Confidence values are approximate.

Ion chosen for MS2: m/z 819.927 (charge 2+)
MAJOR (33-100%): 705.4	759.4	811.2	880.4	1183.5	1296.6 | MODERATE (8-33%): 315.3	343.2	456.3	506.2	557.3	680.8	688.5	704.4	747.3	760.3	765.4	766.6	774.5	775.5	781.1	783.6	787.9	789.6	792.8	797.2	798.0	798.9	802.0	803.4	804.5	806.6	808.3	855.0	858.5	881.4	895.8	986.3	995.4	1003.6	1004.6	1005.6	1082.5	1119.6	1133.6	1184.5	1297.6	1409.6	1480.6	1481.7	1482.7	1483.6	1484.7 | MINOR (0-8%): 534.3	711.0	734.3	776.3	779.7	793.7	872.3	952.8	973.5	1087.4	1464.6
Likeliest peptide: (+229.16)-ILTSDVFQGC(+57.02)NR
Chance of being right: 99%
PTMs: a TMT 6/10/11-plex tag on the N-terminus and carbamidomethylation on C10 | Formula: C67[13C]4H116N19[15N]O22S | Share of listed intensity explained: 52% | Cleavages seen: 9 of 11 | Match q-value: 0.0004 | Protein: von Willebrand factor (Vwf, Q8CIZ8)
Peak assignments: a1 315.3, b1 343.2, b2 456.3, y4 506.2, b3 557.3, b5 759.4, b5 isotope 760.3, parent-18^2+ 811.2, b6 858.5, y7 880.4, y7 isotope 881.4, y8 995.4, b7 1005.6, y9 1082.5, b8 1133.6, y10 1183.5, y10 isotope 1184.5, y11 1296.6, y11 isotope 1297.6, b11 1464.6

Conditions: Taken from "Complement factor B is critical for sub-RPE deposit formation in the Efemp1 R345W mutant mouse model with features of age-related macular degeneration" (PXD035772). Taxon: Mus musculus. The enzyme used for digestion was trypsin. Run on Orbitrap Fusion Lumos, fragmented with CID. Fragment masses are of low resolution, good to about 0.5 m/z.